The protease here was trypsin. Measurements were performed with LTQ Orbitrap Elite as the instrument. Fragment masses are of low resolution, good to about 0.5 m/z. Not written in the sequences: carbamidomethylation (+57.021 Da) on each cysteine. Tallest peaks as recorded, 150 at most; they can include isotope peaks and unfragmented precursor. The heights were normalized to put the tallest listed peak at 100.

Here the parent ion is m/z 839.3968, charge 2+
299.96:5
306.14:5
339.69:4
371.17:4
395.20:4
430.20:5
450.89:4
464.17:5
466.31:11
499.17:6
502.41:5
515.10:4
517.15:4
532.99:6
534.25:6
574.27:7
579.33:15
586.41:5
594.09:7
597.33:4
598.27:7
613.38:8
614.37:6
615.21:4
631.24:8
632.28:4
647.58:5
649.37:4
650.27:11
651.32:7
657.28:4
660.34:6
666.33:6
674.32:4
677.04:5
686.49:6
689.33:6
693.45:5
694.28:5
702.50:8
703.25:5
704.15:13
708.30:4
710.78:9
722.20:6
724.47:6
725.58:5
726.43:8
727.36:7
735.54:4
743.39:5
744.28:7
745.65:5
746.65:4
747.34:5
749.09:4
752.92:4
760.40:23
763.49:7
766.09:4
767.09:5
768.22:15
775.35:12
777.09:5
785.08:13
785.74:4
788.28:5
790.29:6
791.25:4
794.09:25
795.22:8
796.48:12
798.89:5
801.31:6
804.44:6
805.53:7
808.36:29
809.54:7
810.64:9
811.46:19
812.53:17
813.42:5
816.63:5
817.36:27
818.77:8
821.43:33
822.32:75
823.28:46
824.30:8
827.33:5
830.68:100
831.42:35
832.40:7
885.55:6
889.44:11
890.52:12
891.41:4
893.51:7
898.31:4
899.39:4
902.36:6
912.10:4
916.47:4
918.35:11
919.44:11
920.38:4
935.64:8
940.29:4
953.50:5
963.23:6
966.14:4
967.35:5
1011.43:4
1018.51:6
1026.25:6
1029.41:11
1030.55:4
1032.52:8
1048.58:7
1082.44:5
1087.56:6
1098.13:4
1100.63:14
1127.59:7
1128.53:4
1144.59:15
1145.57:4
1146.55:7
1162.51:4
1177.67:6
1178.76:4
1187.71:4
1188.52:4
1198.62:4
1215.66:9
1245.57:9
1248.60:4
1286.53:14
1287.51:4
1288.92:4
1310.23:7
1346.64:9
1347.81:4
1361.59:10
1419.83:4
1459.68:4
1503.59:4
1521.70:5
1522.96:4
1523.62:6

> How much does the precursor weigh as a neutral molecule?
The m/z less the proton mass (1.00728), all multiplied by 2, is 1676.779 Da.

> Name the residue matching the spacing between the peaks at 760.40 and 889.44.
Here the gap is 129.04, a match for glutamate (E) with its residue mass of 129.04.

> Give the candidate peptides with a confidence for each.
RCNTQEELLAAGCR [secure, 99%]

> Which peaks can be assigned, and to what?
830.68,p-18^2
760.40,y7
1144.59,b9
1286.53,b11
889.44,y8
918.35,b7
1361.59,y12
1215.66,b10
1146.55,y10
1127.59,b9-17
534.25,y5
660.34,b5
1018.51,y9
1521.70,y13
1287.51,b11 isotope
1145.57,b9 isotope
515.10,b4-17
1198.62,b10-17

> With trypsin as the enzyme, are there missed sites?
The peptide has 1, after R1.